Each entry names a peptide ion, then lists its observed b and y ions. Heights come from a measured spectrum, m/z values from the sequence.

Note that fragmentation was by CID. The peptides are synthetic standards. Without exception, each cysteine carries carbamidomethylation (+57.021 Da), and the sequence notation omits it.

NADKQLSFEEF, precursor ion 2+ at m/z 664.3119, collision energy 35
295.129(86) "y2"
424.171(143) "y3"
517.251(200) "b9 2+"
557.268(86) "b5"
571.240(200) "y4"
581.772(1000) "b10 2+"
607.290(57) "y10 2+"
670.352(114) "b6"
757.384(257) "b7"
771.356(86) "y6"
899.415(57) "y7"
904.452(343) "b8"
1027.510(57) "y8"
1033.495(343) "b9"
1142.536(86) "y9"
1162.537(86) "b10"

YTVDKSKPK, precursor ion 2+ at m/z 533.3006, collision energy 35
230.150(101) "y4 2+"
244.166(584) "y2"
265.118(449) "b2"
294.197(34) "y5 2+"
351.711(22) "y6 2+"
372.261(169) "y3"
401.245(832) "y7 2+"
411.721(79) "b7 2+"
451.769(551) "y8 2+"
459.293(596) "y4"
460.248(292) "b8 2+"
479.214(742) "b4"
587.388(1000) "y5"
607.309(270) "b5"
694.341(270) "b6"
702.414(843) "y6"
801.483(820) "y7"
822.436(809) "b7"
902.531(135) "y8"
919.488(90) "b8"

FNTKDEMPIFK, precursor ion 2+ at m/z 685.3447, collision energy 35
262.119(132) "b2"
294.181(275) "y2"
318.183(11) "y5 2+"
363.166(88) "b3"
407.265(33) "y3"
482.216(44) "b8 2+"
491.261(22) "b4"
504.318(659) "y4"
538.758(33) "b9 2+"
554.789(561) "y9 2+"
606.288(198) "b5"
611.810(242) "y10 2+"
635.359(352) "y5"
735.331(176) "b6"
764.401(286) "y6"
866.371(341) "b7"
879.428(1000) "y7"
963.424(44) "b8"
1007.523(308) "y8"
1076.508(308) "b9"
1108.571(330) "y9"
1222.614(22) "y10"
1223.577(209) "b10"

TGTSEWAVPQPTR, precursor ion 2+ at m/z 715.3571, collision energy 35
373.219(80) "y3"
476.199(20) "b5"
501.278(20) "y4"
585.799(30) "y10 2+"
598.331(1000) "y5"
662.278(40) "b6"
697.399(310) "y6"
733.315(50) "b7"
768.436(150) "y7"
832.384(420) "b8"
929.436(10) "b9"
954.516(120) "y8"
1057.495(70) "b10"
1083.558(20) "y9"
1170.590(10) "y10"
1255.595(10) "b12"